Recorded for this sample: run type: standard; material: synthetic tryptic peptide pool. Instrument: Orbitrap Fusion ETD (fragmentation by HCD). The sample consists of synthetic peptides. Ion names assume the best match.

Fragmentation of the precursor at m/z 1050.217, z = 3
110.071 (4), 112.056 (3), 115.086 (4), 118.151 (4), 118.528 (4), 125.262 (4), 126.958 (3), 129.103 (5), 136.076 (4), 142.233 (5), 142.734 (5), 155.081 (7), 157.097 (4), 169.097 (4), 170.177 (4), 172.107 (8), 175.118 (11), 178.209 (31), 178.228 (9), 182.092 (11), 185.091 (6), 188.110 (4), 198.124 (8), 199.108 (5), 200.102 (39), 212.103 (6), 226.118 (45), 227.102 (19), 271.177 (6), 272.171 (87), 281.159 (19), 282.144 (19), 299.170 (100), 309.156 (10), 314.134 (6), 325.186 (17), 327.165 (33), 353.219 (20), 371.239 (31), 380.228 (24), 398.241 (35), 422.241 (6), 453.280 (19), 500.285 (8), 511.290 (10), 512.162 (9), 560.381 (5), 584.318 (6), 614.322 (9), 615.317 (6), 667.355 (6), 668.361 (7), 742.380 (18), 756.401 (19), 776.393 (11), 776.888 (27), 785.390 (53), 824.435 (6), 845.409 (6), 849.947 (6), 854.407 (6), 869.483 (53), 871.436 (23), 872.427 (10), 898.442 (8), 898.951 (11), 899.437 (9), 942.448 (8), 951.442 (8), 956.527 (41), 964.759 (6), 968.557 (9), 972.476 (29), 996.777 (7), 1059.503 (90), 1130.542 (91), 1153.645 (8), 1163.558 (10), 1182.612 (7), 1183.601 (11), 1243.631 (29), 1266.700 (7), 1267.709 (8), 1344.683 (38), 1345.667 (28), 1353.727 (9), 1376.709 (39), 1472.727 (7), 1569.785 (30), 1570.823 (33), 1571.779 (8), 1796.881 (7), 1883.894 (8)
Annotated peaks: y1 = 175.118; y2 = 272.171; y3 = 371.239; y4 = 500.285; y5 = 614.322; y6 = 742.380; y7 = 871.436; y8 = 972.476; y9 = 1059.503; y10 = 1130.542; y11 = 1243.631; y12 = 1344.683; y13 = 1472.727; y14 = 1569.785; y14++ = 785.390; y16++ = 898.442; b2 = 200.102; b3 = 299.170; b4 = 398.241; b11 = 1153.645; y7-NH3 = 854.407; y14-H2O++ = 776.393; y14-NH3++ = 776.888; b2-H2O = 182.092; b3-H2O = 281.159; b3-NH3 = 282.144; b4-H2O = 380.228; a2 = 172.107; a3 = 271.177; int SP-CO = 157.097; int SP = 185.091; int PQ-CO = 198.124; int PE-CO = 199.108; int PQ = 226.118; int PE = 227.102; int PQT-H2O = 309.156; int SPE = 314.134; int PLN = 325.186; int PQT = 327.165; int PLNK = 453.280; int PQTLA = 511.290; int PLNKM = 584.318; y5 iso1 = 615.317; y7 iso1 = 872.427; y16++ iso1 = 898.951; y12 iso1 = 1345.667
Match: QAVVPLNKMTAISPEPQTLASTEQNEVPR (confidence 99%)
PTMs: none
Chemical formula: C135H226N38O46S
Calculated mass: 3147.6234 Da
Share of listed intensity explained: 70%
Cleavages seen: 19 of 28
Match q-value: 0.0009
Precursor neutral mass: 3147.629 Da
Order taken from the database: Q1-A2, P5-A11, I12-S13, P14-E15